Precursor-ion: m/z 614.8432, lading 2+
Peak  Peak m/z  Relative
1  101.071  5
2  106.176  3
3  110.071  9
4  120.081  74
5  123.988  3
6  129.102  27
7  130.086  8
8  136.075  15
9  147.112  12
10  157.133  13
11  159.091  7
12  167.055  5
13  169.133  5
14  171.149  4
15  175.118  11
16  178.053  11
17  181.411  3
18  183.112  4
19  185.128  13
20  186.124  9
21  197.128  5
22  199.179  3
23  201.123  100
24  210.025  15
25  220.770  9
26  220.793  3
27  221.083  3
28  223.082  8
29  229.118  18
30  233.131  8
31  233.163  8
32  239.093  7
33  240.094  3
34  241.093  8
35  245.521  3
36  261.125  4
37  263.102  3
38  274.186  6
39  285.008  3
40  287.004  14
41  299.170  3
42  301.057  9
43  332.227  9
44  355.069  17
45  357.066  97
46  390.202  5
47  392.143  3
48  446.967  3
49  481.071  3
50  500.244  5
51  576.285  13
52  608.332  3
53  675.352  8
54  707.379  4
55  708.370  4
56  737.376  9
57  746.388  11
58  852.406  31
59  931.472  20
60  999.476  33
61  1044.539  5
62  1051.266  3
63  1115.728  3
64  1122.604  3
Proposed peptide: ALLGQAVWGTGR (good)
Elemental formula: C55H89N17O15
Bonds covered: 7 of 11
Ion assignments:
| m/z | ion |
|---|---|
| 175.118 | y1 |
| 390.202 | y4 |
| 576.285 | y5 |
| 675.352 | y6 |
| 746.388 | y7 |
| 931.472 | y9 |
| 1044.539 | y10 |
| 185.128 | b2 |
| 157.133 | a2 |
| 101.071 | immonium Q |
| 159.091 | immonium W |

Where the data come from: Proteolysis was carried out with trypsin. Spectra from Orbitrap Fusion. Where isotope peaks gave a fragment's charge, it was converted to its singly charged m/z.